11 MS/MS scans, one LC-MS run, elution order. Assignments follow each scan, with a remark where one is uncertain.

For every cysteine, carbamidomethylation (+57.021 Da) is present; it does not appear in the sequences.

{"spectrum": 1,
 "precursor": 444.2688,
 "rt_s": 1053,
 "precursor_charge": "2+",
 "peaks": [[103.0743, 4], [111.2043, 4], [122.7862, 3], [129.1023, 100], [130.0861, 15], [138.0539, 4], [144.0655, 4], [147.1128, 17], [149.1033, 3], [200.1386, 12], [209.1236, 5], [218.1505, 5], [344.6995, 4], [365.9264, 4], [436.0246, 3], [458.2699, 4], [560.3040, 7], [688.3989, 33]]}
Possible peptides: {"AKKDNLAK": "85%"}
Mods: none
Formula: C38H70N12O12
Theoretical neutral mass: 886.5236 Da
Precursor mass error: -0.6 ppm
Bond coverage: 4 of 7
Annotated peaks: 147.1128 = y1 | 218.1505 = y2 | 560.3040 = y5 | 688.3989 = y6 | 344.6995 = y6++ | 200.1386 = b2 | 129.1023 = y1-H2O | 130.0861 = y1-NH3

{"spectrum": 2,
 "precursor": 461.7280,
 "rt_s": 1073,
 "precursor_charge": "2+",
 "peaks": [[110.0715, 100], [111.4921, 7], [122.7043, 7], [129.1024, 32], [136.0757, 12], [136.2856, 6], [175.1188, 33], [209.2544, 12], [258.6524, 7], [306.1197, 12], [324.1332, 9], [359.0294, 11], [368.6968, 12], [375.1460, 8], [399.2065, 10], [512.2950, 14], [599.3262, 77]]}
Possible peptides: {"EGHSLSHR": "99%"}
Mods: none
Formula: C37H59N15O13
Theoretical neutral mass: 921.4417 Da
Precursor mass error: -0.2 ppm
Bond coverage: 5 of 7
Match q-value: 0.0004
From protein: Malonate--CoA ligase ACSF3, mitochondrial (ACSF3, Q4G176)
Annotated peaks: 175.1188 = y1 | 399.2065 = y3 | 512.2950 = y4 | 599.3262 = y5 | 368.6968 = y6++ | 324.1332 = b3 | 306.1197 = b3-H2O | 110.0715 = immonium H

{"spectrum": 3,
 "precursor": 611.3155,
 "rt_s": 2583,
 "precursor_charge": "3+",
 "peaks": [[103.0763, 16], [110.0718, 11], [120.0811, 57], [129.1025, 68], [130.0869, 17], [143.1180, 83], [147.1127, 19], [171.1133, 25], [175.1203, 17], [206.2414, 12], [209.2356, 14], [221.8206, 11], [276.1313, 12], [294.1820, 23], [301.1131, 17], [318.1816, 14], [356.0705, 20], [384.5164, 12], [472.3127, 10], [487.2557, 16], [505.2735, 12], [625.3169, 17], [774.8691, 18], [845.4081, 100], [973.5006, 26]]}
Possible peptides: {"GLLNDAFQKGGPEGATTR": "90%"}
Mods: none
Formula: C78H126N24O27
Theoretical neutral mass: 1830.9224 Da
Precursor mass error: +1.2 ppm
Bond coverage: 6 of 17
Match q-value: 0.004
From protein: Bifunctional epoxide hydrolase 2 (EPHX2, P34913)
Annotated peaks: 175.1203 = y1 | 505.2735 = y5 | 845.4081 = y9 | 973.5006 = y10 | 487.2557 = y10++ | 774.8691 = y15++ | 171.1133 = b2 | 143.1180 = a2 | 276.1313 = int FQ | 301.1131 = int NDA | 120.0811 = immonium F

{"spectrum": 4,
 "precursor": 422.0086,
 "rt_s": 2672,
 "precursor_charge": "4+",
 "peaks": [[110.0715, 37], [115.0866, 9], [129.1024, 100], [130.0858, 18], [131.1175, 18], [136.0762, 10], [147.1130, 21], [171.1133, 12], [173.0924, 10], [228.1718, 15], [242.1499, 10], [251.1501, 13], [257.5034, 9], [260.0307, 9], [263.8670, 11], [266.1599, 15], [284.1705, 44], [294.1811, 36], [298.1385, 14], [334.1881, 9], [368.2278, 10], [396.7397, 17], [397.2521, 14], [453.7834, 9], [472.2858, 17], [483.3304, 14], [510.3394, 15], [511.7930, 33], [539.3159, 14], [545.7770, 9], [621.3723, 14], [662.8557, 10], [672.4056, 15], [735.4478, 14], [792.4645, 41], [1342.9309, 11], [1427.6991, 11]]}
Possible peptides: {"LQKLPAELGPQLLHK": "99%"}
Mods: none
Formula: C78H133N21O20
Theoretical neutral mass: 1684.0036 Da
Precursor mass error: +1.0 ppm
Bond coverage: 8 of 14
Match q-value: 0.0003
From protein: COMM domain-containing protein 8 (COMMD8, Q9NX08)
Annotated peaks: 147.1130 = y1 | 284.1705 = y2 | 397.2521 = y3 | 510.3394 = y4 | 735.4478 = y6 | 368.2278 = y6++ | 792.4645 = y7 | 396.7397 = y7++ | 242.1499 = b2 | 483.3304 = b4 | 129.1024 = y1-H2O | 130.0858 = y1-NH3 | 266.1599 = y2-H2O | 621.3723 = y5-NH3 | 298.1385 = int PAE | 110.0715 = immonium H

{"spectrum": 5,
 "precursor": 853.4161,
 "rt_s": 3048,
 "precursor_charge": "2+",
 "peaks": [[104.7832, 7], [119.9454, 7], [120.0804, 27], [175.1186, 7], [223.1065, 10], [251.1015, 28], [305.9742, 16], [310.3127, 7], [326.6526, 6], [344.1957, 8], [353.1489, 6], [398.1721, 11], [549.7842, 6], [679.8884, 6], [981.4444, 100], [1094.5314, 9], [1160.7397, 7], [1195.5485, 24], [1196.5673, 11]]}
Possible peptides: {"SYFLTIPYEECKR": "90%"}
Mods: only the fixed ones
Formula: C78H116N18O23S
Theoretical neutral mass: 1704.8181 Da
Precursor mass error: -0.3 ppm
Bond coverage: 5 of 12
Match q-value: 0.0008
From protein: Nicotinamide riboside kinase 1 (NMRK1, Q9NWW6)
Annotated peaks: 175.1186 = y1 | 981.4444 = y7 | 1094.5314 = y8 | 251.1015 = b2 | 398.1721 = b3 | 223.1065 = a2 | 120.0804 = immonium F

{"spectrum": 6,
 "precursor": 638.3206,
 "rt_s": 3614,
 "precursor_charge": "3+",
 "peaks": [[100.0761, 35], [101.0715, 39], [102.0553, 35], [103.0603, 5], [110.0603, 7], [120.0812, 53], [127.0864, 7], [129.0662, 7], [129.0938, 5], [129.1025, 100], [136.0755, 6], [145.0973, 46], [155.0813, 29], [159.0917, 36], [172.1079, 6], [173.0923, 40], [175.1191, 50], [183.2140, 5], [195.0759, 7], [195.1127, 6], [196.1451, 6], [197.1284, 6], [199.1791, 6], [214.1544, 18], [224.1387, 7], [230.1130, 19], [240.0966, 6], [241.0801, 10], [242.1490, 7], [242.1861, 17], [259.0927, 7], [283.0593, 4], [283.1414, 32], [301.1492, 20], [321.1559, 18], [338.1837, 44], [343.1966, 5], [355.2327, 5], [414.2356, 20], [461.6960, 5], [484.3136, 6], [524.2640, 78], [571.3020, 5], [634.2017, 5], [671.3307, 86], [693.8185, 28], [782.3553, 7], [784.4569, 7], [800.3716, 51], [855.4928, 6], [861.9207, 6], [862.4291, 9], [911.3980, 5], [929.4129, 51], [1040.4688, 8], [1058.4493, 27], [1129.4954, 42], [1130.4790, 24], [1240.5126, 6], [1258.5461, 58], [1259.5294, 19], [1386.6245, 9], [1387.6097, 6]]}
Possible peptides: {"ATQLLKEAEEEFWYR": "99%"}
Mods: none
Formula: C88H129N21O27
Theoretical neutral mass: 1911.9367 Da
Precursor mass error: +1.7 ppm
Bond coverage: 13 of 14
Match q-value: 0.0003
From protein: NADH dehydrogenase [ubiquinone] 1 beta subcomplex subunit 9 (NDUFB9, Q9Y6M9)
Annotated peaks: 175.1191 = y1 | 338.1837 = y2 | 524.2640 = y3 | 671.3307 = y4 | 800.3716 = y5 | 929.4129 = y6 | 1058.4493 = y7 | 1129.4954 = y8 | 1258.5461 = y9 | 1386.6245 = y10 | 693.8185 = y10++ | 173.0923 = b2 | 301.1492 = b3 | 414.2356 = b4 | 784.4569 = b7 | 855.4928 = b8 | 321.1559 = y2-NH3 | 782.3553 = y5-H2O | 911.3980 = y6-H2O | 1240.5126 = y9-H2O | 861.9207 = y13-H2O++ | 862.4291 = y13-NH3++ | 155.0813 = b2-H2O | 283.1414 = b3-H2O | 145.0973 = a2 | 214.1544 = int QL-CO | 230.1130 = int TQ | 241.0801 = int EE-H2O | 242.1490 = int QL | 242.1861 = int LK | 259.0927 = int EE | 343.1966 = int TQL | 355.2327 = int QLL | 484.3136 = int LLKE | 101.0715 = immonium Q | 102.0553 = immonium E | 120.0812 = immonium F | 136.0755 = immonium Y | 159.0917 = immonium W | 103.0603 = immonium E iso1

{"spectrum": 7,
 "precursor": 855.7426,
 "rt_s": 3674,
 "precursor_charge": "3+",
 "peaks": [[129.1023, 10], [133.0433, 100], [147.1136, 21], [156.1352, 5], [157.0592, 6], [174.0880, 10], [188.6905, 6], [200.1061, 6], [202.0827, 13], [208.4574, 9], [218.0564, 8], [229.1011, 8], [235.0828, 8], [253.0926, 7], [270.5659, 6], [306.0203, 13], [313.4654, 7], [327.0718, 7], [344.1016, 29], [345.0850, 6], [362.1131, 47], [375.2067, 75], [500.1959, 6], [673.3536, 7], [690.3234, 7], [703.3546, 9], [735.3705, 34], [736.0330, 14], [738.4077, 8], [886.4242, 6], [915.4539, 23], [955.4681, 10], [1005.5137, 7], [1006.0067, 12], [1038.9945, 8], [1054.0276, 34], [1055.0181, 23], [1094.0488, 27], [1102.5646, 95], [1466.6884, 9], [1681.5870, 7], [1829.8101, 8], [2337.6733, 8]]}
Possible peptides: {"NSCPPTSELLGTSDRLFWEPMK": "90%"}
Mods: only the fixed ones
Formula: C112H173N29O36S2
Theoretical neutral mass: 2564.2039 Da
Precursor mass error: +0.8 ppm
Bond coverage: 8 of 21
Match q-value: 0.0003
From protein: Glutathione peroxidase 3 (GPX3, P22352)
Annotated peaks: 147.1136 = y1 | 375.2067 = y3 | 690.3234 = y5 | 1466.6884 = y12 | 1005.5137 = y17++ | 1054.0276 = y18++ | 1102.5646 = y19++ | 735.3705 = y19+++ | 202.0827 = b2 | 362.1131 = b3 | 129.1023 = y1-H2O | 1094.0488 = y19-NH3++ | 344.1016 = b3-H2O | 345.0850 = b3-NH3 | 174.0880 = a2 | 229.1011 = int PM | 133.0433 = immonium C(cam) | 1006.0067 = y17++ iso1

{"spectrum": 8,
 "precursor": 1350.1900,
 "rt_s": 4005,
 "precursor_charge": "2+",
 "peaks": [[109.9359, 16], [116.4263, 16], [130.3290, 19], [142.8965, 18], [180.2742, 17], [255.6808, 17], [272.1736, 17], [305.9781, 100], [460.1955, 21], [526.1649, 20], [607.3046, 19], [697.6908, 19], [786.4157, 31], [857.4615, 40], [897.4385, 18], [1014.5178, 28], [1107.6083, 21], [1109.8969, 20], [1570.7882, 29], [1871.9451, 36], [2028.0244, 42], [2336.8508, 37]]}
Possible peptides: {"LGCEVLGVSVDSQFTHLAWINTPR": "90%"}
Mods: only the fixed ones
Formula: C120H187N33O36S
Theoretical neutral mass: 2698.3537 Da
Precursor mass error: +4.3 ppm
Bond coverage: 8 of 23
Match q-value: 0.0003
From protein: Peroxiredoxin-2 (PRDX2, P32119)
Annotated peaks: 272.1736 = y2 | 786.4157 = y6 | 857.4615 = y7 | 1107.6083 = y9 | 1570.7882 = y13 | 1871.9451 = y16 | 2028.0244 = y18 | 1014.5178 = b10 | 897.4385 = b9-H2O

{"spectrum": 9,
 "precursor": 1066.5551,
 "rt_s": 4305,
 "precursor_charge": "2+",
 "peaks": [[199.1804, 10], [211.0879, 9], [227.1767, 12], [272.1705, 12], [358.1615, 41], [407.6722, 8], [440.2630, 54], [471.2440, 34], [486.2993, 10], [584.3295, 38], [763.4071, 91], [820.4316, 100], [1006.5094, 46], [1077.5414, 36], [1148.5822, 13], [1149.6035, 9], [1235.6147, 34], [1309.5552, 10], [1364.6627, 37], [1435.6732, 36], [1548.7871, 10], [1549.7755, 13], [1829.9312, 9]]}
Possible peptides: {"LLDELLAESAAWGPPEPAPR": "99%"}
Mods: none
Formula: C97H150N24O30
Theoretical neutral mass: 2131.0950 Da
Precursor mass error: +0.3 ppm
Bond coverage: 13 of 19
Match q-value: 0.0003
From protein: Cystin-1 (CYS1, Q717R9)
Annotated peaks: 272.1705 = y2 | 440.2630 = y4 | 763.4071 = y7 | 820.4316 = y8 | 1006.5094 = y9 | 1077.5414 = y10 | 1148.5822 = y11 | 1235.6147 = y12 | 1364.6627 = y13 | 1435.6732 = y14 | 1548.7871 = y15 | 227.1767 = b2 | 471.2440 = b4 | 584.3295 = b5 | 199.1804 = a2 | 358.1615 = int LDE

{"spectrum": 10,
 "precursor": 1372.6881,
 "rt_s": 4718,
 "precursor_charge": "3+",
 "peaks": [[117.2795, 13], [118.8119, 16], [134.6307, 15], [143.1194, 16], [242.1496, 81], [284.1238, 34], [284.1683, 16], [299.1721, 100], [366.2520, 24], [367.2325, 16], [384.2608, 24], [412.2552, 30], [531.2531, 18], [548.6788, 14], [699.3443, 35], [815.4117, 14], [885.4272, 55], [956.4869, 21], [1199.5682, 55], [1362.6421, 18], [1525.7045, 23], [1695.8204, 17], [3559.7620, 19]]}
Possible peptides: {"QLGIPTANFPEQVVDNLPADISTGIYYGWASVGSGDVHK": "90%"}
Mods: none
Formula: C186H279N47O59
Theoretical neutral mass: 4115.0276 Da
Precursor mass error: +3.6 ppm
Bond coverage: 11 of 38
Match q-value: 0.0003
From protein: Riboflavin kinase (RFK, Q969G6)
Annotated peaks: 284.1683 = y2 | 699.3443 = y7 | 885.4272 = y9 | 956.4869 = y10 | 1199.5682 = y12 | 1362.6421 = y13 | 1525.7045 = y14 | 1695.8204 = y16 | 242.1496 = b2 | 299.1721 = b3 | 412.2552 = b4 | 384.2608 = a4 | 284.1238 = int PAD | 531.2531 = int PTANF

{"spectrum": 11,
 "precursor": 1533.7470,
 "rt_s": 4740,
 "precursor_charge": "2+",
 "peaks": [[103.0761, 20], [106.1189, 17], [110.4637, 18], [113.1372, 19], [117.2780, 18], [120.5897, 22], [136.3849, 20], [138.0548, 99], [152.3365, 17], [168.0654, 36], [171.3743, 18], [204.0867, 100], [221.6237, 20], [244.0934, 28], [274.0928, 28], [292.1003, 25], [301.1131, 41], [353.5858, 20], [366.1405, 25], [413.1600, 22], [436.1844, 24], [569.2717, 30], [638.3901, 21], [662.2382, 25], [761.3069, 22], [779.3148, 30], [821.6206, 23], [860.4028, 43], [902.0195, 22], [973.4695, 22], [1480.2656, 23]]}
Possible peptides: {"DQGYSEVILDTGTIQLSAMALYQSMGFK": "60%"}
Annotated peaks: 569.2717 = y5 | 860.4028 = y7 | 973.4695 = y8 | 244.0934 = b2 | 301.1131 = b3 | 779.3148 = b7 | 662.2382 = b6-H2O | 761.3069 = b7-H2O

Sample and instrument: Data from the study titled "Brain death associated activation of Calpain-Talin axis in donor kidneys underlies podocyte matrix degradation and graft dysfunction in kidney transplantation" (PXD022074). Sample source (organism): Homo sapiens. Experimental condition: run type: fraction series; material: kidney cortex biopsy, pooled; fraction: gel slice 20. Proteins were cut into peptides with trypsin. MS/MS acquired on Q Exactive HF.